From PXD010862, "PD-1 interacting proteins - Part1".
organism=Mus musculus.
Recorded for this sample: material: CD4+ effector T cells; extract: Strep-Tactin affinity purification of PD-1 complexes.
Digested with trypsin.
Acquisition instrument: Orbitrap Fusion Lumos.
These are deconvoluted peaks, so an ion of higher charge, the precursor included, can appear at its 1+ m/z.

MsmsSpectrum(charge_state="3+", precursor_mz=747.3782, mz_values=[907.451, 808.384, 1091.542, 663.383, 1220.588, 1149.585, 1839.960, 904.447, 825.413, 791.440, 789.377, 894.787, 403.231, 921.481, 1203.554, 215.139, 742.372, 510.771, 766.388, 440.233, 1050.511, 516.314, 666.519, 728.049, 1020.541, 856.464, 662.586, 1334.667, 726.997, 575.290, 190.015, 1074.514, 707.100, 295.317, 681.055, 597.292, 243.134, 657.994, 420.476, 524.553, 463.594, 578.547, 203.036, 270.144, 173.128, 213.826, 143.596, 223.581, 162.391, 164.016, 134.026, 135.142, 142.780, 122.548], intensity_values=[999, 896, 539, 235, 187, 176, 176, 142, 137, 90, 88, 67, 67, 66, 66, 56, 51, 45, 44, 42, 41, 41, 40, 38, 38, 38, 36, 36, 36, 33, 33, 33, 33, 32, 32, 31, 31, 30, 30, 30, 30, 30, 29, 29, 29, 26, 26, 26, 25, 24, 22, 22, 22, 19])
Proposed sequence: IFSPHEPVLEEPADRHPNR
Confidence: 0.50
Lower-ranked matches: none in contention
Identified fragments:
m/z 907.45: b8
m/z 808.38: b7
m/z 1091.54: y9
m/z 1220.59: y10
m/z 1149.59: b10
m/z 1203.55: y10-NH3
m/z 510.77: b9++
m/z 1020.54: b9
m/z 575.29: b10++
m/z 1074.51: y9-NH3